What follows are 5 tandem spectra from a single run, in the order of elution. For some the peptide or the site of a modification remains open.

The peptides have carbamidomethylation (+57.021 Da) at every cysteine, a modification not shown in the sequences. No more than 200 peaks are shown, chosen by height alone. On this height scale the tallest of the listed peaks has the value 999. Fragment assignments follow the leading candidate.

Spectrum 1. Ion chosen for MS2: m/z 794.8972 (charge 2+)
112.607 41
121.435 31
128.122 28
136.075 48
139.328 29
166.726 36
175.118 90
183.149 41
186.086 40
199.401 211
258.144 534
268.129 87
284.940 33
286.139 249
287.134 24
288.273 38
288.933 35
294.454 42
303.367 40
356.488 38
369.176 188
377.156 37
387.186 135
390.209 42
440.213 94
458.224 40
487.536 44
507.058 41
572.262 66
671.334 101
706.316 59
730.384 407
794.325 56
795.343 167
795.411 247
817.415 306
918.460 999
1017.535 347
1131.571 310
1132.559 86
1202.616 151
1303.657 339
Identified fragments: none
Candidate: none found

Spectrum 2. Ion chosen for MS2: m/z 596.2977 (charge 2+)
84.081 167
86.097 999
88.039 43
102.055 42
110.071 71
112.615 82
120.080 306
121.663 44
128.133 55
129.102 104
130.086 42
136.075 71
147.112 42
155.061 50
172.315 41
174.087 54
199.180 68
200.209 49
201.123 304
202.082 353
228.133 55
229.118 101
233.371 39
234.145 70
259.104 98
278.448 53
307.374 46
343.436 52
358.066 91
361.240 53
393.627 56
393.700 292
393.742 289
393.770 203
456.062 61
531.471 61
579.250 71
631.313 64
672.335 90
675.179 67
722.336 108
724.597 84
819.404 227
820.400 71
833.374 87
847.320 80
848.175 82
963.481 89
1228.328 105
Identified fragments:
mz,ion
147.112,y1 +K
234.145,y2 +S
722.336,y6
963.481,y8 +LQ
229.118,b2 +DL
129.102,y1-H2O
130.086,y1-NH3
833.374,y7-NH3
88.039,a1
201.123,a2
84.081,imm(K-NH3)
86.097,imm(L/I)
102.055,imm(E)
Candidate: DLLQLMDESK, fair

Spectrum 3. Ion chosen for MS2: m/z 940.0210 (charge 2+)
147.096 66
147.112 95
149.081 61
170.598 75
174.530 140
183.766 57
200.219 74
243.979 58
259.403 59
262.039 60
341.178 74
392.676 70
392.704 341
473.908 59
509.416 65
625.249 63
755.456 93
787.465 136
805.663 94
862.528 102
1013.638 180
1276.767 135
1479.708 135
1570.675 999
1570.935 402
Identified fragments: none
Candidate: unassigned

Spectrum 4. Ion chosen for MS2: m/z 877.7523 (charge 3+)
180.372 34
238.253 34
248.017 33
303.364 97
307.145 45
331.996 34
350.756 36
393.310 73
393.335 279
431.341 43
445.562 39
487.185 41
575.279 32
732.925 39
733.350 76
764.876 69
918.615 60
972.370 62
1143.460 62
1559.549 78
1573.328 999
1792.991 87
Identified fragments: none
Candidate: no peptide assigned

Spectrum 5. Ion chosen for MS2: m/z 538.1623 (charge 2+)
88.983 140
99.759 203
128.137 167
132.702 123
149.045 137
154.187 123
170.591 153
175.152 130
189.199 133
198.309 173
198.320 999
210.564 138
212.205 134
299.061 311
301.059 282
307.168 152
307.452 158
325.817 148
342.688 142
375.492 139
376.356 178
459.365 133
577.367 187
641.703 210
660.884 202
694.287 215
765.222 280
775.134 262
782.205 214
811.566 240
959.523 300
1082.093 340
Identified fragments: none
Candidate: unknown

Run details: Source organism: Schistosoma mansoni. Experimental condition: material: esophageal fragment of adult worm; time: adult, 45 days after mouse infection. Peptides were generated by digestion with trypsin. Run on Q Exactive HF.